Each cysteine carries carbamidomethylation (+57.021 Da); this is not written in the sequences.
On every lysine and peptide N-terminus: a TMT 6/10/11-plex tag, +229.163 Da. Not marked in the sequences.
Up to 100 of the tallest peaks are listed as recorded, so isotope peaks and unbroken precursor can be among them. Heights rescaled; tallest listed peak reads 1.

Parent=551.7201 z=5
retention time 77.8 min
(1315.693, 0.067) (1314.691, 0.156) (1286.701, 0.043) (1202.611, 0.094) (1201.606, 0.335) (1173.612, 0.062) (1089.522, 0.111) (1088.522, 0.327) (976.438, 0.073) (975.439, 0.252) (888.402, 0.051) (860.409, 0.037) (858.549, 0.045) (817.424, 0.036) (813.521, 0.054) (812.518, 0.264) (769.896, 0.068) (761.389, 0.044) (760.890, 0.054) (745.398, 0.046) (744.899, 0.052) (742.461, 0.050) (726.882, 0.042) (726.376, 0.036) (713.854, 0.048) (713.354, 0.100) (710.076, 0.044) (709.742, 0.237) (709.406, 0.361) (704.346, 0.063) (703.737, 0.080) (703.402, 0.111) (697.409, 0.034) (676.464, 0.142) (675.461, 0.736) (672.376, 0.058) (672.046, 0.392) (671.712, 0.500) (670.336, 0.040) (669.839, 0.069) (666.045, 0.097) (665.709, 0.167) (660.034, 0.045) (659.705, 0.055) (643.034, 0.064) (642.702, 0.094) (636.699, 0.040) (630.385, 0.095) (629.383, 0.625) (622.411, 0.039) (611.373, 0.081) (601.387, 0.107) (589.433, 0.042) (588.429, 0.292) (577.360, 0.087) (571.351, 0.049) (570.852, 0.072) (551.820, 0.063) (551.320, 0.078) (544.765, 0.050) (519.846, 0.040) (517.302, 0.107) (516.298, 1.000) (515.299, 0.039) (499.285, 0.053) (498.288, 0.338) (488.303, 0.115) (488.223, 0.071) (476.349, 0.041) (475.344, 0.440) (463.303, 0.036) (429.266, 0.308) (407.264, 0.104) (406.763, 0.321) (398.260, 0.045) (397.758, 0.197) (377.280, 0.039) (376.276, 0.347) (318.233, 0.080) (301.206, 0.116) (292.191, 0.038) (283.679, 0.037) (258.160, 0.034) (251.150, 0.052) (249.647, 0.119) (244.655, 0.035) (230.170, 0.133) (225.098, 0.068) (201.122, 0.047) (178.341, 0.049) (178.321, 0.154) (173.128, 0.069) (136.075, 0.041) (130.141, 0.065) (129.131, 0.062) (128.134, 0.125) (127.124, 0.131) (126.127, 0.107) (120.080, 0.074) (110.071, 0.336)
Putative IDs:
* AQSLLSTDREASIDILHSIVK, 99%
Molecular formula: C115[13C]8H210N30[15N]2O38
Monoisotopic mass: 2753.5693 Da
Protein: 26S proteasome non-ATPase regulatory subunit 11 (PSMD11, O00231)
Location: 12-32
Observed mass: 2753.564 Da
Matched peaks:
  376.276 y1
  475.344 y2
  588.429 y3
  675.461 y4
  812.518 y5
  406.763 y5^2
  463.303 y6^2
  519.846 y7^2
  577.360 y8^2
  642.702 y15^3
  671.712 y16^3
  709.406 y17^3
  301.206 b1
  429.266 b2
  516.298 b3
  629.383 b4
  742.461 b5
  744.899 b12^2
  397.758 y5-H2O^2
  498.288 b3-H2O
  611.373 b4-H2O
  488.303 a3
  601.387 a4
  173.128 internal-SL-CO
  201.122 internal-SL
  225.098 internal-HS
  251.150 internal-LH
  110.071 immonium H
  230.170 whole tag
  126.127 reporter
  127.124 reporter
  128.134 reporter
  129.131 reporter
  130.141 reporter
  377.280 y1 M+1
  398.260 y5-H2O^2 M+1
  407.264 y5^2 M+1
  476.349 y2 M+1
  517.302 b3 M+1
  589.433 y3 M+1
  630.385 b4 M+1
  643.034 y15^3 M+1
  672.046 y16^3 M+1
  672.376 y16^3 M+2
  676.464 y4 M+1
  709.742 y17^3 M+1
  710.076 y17^3 M+2
  745.398 b12^2 M+1
  813.521 y5 M+1

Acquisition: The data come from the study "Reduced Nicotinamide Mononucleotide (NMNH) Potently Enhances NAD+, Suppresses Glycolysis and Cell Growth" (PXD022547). Sample species: Homo sapiens. Conditions of this sample: material: cultured cells. The peptides result from digestion with trypsin. Fragmentation by HCD; spectra measured on Orbitrap Fusion Lumos.